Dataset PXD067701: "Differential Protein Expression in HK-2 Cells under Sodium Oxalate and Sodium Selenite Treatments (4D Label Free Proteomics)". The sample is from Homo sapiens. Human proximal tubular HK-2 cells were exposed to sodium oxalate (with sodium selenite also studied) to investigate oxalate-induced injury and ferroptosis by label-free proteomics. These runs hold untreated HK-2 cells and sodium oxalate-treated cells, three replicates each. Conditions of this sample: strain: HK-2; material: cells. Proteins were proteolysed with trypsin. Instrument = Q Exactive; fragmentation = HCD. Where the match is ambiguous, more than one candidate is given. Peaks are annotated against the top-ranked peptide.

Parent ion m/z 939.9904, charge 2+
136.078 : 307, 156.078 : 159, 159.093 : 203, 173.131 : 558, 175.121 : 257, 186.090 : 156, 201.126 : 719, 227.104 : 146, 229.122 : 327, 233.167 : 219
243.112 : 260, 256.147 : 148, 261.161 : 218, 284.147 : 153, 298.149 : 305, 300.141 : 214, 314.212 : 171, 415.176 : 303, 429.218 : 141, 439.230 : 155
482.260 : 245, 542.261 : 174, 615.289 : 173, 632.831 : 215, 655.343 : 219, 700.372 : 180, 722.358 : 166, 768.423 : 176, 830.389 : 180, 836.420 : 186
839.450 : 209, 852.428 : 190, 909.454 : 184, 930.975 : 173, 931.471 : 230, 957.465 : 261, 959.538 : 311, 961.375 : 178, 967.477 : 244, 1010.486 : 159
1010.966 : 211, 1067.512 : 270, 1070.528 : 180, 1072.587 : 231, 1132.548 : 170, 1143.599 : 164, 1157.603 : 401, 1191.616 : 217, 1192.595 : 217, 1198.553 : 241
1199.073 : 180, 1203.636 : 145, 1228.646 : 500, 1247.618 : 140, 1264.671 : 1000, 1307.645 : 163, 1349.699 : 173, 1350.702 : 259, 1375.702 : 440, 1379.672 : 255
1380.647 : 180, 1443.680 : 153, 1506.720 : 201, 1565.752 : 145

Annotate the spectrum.
y1 (156.078), a2 (173.131), b2 (201.126), b3 (314.212), b5-H2O (482.260), y5 (542.261), b6 (615.289), y12 2+ (632.831), y6 (655.343), y7 (768.423), y8 (839.450), parent-H2O 2+ (930.975), parent-NH3 2+ (931.471), y12-NH3 (1247.618), y12 (1264.671), y13 (1379.672), y15 (1565.752)

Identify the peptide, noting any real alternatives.
SILDADPEAQALLEISGH, 0.99